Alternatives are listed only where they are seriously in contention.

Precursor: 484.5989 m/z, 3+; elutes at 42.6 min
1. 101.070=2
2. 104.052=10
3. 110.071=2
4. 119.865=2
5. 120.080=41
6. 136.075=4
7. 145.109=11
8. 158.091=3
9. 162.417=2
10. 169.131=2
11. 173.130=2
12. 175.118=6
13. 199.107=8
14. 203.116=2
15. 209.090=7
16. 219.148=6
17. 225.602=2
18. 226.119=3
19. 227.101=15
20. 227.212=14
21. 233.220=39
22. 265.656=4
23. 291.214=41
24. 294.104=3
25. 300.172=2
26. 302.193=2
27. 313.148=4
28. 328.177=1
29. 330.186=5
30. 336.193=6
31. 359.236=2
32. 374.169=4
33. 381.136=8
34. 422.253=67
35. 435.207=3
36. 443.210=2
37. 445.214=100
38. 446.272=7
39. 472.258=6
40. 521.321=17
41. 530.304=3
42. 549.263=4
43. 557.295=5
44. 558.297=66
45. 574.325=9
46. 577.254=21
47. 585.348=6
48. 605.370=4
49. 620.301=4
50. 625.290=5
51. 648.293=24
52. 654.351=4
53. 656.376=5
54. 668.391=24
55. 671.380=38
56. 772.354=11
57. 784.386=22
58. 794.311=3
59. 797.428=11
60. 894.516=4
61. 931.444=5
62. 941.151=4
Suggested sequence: [iTRAQ4plex]-GQDIPEFVMK[iTRAQ4plex]
Probability: 99%
Formula: C60[13C]6H106N14[15N]2O18S | Calculated mass: 1450.7734 Da | Precursor error: +1.0 ppm
Matched peaks: imm(Q) = 101.070, imm(M) = 104.052, imm(F) = 120.080, tag ion = 145.109, PE-CO internal = 199.107, y2-NH3++ = 203.116, PE-H2O internal = 209.090, PE internal = 227.101, y1+ = 291.214, a2+ = 302.193, b2+ = 330.186, PEF internal = 374.169, y2+ = 422.253, b3+ = 445.214, y3+ = 521.321, a4+ = 530.304, b4+ = 558.297, y4+ = 668.391, b6+ = 784.386, y5+ = 797.428

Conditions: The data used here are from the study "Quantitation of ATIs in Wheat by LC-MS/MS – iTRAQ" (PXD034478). Organisms in this study: Triticum aestivum and Triticum turgidum subsp. durum. Conditions of this sample: material: wholemeal flour (grain); extract: total extractable protein (50% 1-propanol, Tris-HCl, DTT), tryptic peptides; itraq mix: control cultivar (114, 116) and ATI-silenced line (115, 117). Digestion of the proteins employed trypsin. Measurements were performed with Q Exactive HF as the instrument.